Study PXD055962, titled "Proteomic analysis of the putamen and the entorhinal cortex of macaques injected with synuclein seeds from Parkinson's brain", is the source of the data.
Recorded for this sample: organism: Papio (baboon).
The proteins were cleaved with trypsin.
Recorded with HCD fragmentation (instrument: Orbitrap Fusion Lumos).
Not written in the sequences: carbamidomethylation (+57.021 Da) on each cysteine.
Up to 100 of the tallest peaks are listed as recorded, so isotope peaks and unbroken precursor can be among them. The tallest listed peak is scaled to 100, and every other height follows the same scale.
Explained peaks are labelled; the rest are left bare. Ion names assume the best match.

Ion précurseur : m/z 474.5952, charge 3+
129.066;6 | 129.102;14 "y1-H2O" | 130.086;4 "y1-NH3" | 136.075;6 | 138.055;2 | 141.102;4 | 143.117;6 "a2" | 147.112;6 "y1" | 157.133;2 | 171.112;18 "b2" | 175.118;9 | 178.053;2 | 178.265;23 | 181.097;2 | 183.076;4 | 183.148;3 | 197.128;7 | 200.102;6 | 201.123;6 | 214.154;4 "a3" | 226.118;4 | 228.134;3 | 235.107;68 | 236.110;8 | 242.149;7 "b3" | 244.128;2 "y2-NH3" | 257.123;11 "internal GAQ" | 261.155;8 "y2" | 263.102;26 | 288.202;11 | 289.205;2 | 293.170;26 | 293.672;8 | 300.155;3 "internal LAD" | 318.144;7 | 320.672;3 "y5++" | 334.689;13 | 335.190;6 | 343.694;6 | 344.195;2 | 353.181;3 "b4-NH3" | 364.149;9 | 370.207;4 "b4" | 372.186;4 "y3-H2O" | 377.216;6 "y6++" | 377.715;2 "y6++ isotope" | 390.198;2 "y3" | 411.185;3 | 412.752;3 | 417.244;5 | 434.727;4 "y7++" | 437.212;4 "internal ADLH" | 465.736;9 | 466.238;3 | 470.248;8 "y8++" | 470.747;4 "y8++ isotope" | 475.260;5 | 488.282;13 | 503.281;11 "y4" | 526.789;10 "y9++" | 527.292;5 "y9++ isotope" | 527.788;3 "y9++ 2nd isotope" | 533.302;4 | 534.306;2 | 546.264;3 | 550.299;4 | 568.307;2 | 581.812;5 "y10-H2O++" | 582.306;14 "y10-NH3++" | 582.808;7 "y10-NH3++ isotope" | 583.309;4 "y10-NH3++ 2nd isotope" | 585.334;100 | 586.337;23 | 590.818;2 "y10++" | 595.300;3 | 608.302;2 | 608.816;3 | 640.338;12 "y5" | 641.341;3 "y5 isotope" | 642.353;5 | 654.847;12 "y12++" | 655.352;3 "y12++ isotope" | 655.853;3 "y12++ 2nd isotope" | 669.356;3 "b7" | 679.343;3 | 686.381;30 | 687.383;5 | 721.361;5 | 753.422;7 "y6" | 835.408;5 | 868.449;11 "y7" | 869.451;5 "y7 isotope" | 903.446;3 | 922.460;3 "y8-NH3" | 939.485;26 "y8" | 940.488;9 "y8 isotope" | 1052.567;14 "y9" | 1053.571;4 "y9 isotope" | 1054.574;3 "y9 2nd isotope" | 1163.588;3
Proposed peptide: LGAQLADLHLENK - 99%
PTMs: none | Monoisotopic mass: 1420.7674 Da | Error: -2.6 ppm | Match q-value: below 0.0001 | Source protein: protein-ribulosamine 3-kinase (FN3KRP, A0A096NTQ1) | Position in protein: 103-115 | Precursor neutral mass: 1420.764 Da
Further peaks fit a co-eluting peptide: DFTPAELR (2+), giving 175.12 (y1); 263.10 (b2); 288.20 (y2); 364.15 (b3); 417.24 (y3); 488.28 (y4); 585.33 (y5); 686.38 (y6)